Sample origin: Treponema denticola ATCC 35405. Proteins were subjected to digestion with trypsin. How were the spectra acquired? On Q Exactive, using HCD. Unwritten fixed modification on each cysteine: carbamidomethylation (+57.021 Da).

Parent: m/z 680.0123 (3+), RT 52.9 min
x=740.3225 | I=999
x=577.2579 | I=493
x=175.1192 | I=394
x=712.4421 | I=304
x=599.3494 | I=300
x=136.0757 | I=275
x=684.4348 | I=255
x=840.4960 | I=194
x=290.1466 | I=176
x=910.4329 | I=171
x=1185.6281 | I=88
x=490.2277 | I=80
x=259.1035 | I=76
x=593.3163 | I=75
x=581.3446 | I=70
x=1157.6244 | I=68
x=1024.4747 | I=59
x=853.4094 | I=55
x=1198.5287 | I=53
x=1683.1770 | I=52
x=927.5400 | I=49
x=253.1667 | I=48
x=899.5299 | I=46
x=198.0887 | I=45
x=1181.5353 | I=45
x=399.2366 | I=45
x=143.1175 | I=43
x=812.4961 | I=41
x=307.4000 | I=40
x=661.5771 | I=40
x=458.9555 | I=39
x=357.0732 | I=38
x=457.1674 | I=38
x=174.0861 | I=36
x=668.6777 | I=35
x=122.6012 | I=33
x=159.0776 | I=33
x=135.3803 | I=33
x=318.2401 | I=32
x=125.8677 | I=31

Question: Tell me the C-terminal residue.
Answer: The residue is arginine (R).

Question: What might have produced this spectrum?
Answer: IRELSIQSSNGIYSAEDR, 0.99

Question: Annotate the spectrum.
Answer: 740.3225 [y(6)], 577.2579 [y(5)], 175.1192 [y(1)], 712.4421 [b(6)], 599.3494 [b(5)], 136.0757 [imm(Y)], 840.4960 [b(7)], 290.1466 [y(2)], 910.4329 [y(8)], 1185.6281 [b(11)], 490.2277 [y(4)], 259.1035 [int. SNG], 593.3163 [b(11)++], 581.3446 [b(5)-H2O], 1157.6244 [a(11)], 1024.4747 [y(9)], 853.4094 [y(7)], 1198.5287 [y(11)], 927.5400 [b(8)], 253.1667 [b(2)-NH3], 899.5299 [a(8)], 399.2366 [b(3)], 812.4961 [a(7)], 159.0776 [int. SA]

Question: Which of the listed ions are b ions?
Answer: b3, b5, b6, b7, b8 and b11.